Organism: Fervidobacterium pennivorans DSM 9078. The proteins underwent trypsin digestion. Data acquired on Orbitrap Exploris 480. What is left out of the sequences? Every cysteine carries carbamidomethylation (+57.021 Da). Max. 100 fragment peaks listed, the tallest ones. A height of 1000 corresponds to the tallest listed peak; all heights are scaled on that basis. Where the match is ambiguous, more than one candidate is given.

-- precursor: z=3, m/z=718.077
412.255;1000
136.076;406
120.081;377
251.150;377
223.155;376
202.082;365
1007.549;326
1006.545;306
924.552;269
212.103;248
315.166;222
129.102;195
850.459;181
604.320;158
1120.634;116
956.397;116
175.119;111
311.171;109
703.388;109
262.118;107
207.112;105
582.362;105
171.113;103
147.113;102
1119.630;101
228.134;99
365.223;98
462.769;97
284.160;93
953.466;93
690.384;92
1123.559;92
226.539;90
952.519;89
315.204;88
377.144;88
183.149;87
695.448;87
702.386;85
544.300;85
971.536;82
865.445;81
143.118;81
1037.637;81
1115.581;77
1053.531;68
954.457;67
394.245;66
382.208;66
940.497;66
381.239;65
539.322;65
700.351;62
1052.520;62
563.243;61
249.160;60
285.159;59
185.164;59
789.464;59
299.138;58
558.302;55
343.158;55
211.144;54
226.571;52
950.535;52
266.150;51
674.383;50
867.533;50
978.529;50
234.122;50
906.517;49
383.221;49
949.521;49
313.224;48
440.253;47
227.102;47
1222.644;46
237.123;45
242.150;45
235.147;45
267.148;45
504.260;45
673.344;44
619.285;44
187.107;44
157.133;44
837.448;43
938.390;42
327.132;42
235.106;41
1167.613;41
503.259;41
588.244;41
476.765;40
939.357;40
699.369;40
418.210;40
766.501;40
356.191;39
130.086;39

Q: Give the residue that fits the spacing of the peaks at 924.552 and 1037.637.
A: Here the gap is 113.085, a match for leucine or isoleucine (L/I) with its residue mass of 113.084.

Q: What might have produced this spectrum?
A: HIPKDVVYYIGTALGIPPAK, probability 0.99

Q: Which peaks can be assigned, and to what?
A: 129.10 (y1-H2O) | 130.09 (y1-NH3) | 136.08 (imm(Y)) | 147.11 (y1) | 223.16 (a2) | 242.15 (internal ALG) | 251.15 (b2) | 266.15 (internal PPA) | 315.20 (y3) | 394.25 (y4-H2O) | 412.26 (y4) | 440.25 (internal PKDV) | 476.77 (b8^2+) | 539.32 (internal PKDVV) | 558.30 (b9^2+) | 582.36 (y6) | 690.38 (b6) | 695.45 (y7) | 702.39 (internal PKDVVY) | 789.46 (b7) | 867.53 (y9) | 924.55 (y10) | 952.52 (b8) | 1037.64 (y11) | 1115.58 (b9)

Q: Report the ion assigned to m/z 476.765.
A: Assignment for m/z 476.765: b8^2+, i.e. the first 8 residues (HIPKDVVY), charge 2+.

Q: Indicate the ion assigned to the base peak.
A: That peak, m/z 412.255, is y4: the last 4 residues (PPAK), charge 1+.